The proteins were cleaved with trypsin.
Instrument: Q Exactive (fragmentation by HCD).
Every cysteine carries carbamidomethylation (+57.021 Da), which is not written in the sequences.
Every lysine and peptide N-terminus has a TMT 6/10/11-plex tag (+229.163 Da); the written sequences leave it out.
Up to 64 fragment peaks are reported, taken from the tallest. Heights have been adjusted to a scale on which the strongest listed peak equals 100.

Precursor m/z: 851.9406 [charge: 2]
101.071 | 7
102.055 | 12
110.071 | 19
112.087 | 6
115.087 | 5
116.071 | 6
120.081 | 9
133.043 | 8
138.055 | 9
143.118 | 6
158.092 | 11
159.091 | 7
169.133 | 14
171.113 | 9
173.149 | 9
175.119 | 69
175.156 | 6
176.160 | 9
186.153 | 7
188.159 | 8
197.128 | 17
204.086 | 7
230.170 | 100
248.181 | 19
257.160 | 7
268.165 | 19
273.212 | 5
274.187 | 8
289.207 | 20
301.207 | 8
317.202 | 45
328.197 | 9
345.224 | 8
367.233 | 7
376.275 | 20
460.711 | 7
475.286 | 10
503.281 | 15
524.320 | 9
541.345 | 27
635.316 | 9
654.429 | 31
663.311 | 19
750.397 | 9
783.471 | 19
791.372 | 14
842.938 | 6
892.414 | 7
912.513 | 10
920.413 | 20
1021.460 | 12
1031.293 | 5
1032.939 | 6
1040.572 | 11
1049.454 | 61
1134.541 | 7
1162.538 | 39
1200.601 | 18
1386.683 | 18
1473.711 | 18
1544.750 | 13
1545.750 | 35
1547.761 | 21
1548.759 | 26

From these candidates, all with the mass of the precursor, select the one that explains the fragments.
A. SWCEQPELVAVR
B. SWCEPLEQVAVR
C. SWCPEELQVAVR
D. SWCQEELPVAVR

D, which is SWCQEELPVAVR.

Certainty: confident
Ions assigned: 101.071 [immonium Q] | 102.055 [immonium E] | 112.087 [immonium R-NH3] | 133.043 [immonium C(cam)] | 143.118 [int(VA-CO)] | 158.092 [y_1-NH3] | 159.091 [immonium W] | 169.133 [int(PV-CO)] | 171.113 [int(VA)] | 175.119 [y_1] | 197.128 [int(PV)] | 230.170 [whole tag] | 257.160 [y_2-NH3] | 268.165 [int(PVA)] | 274.187 [y_2] | 289.207 [a_1] | 317.202 [b_1] | 328.197 [y_3-NH3] | 345.224 [y_3] | 367.233 [int(PVAV)] | 475.286 [a_2] | 503.281 [b_2] | 524.320 [y_5-NH3] | 541.345 [y_5] | 635.316 [a_3] | 654.429 [y_6] | 663.311 [b_3] | 783.471 [y_7] | 791.372 [b_4] | 842.938 [precursor-H2O++] | 892.414 [a_5] | 912.513 [y_8] | 920.413 [b_5] | 1021.460 [a_6] | 1040.572 [y_9] | 1049.454 [b_6] | 1134.541 [a_7] | 1162.538 [b_7] | 1200.601 [y_10] | 1386.683 [y_11]